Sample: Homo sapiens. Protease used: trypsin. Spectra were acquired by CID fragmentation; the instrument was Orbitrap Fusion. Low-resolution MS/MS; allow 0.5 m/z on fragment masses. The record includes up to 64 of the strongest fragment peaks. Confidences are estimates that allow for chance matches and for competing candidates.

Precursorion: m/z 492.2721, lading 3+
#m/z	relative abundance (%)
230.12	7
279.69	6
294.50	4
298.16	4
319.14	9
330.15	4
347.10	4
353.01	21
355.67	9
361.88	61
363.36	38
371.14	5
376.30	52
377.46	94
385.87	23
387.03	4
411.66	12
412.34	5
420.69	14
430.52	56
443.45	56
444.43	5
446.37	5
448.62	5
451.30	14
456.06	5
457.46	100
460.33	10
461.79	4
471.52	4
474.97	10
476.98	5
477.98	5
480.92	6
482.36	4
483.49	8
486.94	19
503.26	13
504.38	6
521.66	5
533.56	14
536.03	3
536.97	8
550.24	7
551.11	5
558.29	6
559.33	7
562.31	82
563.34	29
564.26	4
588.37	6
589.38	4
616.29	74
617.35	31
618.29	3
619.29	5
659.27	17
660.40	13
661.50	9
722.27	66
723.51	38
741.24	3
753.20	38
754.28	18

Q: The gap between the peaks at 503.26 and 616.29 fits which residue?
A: Subtraction gives 113.03, which matches the residue mass of leucine or isoleucine (L/I) (113.08).

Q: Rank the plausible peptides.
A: (tmt)-SWIHC(cam)WK(tmt) (prob. 98%)

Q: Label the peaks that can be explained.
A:
361.88 → y3++
376.30 → y1
377.46 → b4++
430.52 → y4++
457.46 → b5++
486.94 → y5++
503.26 → b2
550.24 → b6++
562.31 → y2
563.34 → y2 M+1
588.37 → a3
616.29 → b3
617.35 → b3 M+1
722.27 → y3

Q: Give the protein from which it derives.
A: Mitochondrial carrier homolog 1 (MTCH1, Q9NZJ7), residues 355 to 361.

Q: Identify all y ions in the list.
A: y1, y2, y3, y4 and y5.